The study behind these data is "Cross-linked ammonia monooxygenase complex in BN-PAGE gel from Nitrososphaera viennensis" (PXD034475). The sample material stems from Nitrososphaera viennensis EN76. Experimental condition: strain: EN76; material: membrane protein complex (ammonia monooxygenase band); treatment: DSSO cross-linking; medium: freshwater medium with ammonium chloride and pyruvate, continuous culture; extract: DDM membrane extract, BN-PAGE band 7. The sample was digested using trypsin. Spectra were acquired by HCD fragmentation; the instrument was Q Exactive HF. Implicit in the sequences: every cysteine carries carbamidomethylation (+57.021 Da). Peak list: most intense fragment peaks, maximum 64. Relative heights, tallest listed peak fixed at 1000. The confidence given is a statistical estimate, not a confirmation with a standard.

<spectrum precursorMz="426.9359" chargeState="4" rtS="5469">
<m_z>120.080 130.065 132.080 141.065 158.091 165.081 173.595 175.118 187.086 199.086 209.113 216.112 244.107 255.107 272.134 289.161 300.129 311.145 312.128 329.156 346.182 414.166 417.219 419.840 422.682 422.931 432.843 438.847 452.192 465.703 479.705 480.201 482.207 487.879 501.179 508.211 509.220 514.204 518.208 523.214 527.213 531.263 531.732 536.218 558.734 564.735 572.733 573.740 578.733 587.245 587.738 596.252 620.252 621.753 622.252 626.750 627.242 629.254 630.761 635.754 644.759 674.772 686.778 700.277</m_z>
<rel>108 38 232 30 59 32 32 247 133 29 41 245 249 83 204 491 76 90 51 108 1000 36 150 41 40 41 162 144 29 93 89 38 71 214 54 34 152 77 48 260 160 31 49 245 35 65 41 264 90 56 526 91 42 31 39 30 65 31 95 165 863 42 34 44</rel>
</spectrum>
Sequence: GWLSLFSESENAGNR with a calcium ion in place of two protons (+37.947 Da); the site is not settled, 0.90
Assignments:
- 120.080: imm(F)
- 158.091: y1-NH3
- 165.081: y3-NH3²⁺
- 173.595: y3²⁺
- 175.118: y1
- 209.113: y4²⁺
- 216.112: a2
- 244.107: b2
- 272.134: y2-NH3
- 289.161: y2
- 329.156: y3-NH3
- 346.182: y3
- 417.219: y4
- 422.682: p-NH3⁴⁺
- 422.931: p-NH3⁴⁺ M+1
- 501.179: y9²⁺
- 531.263: y5
- 622.252: y11-H2O²⁺
- 674.772: y12²⁺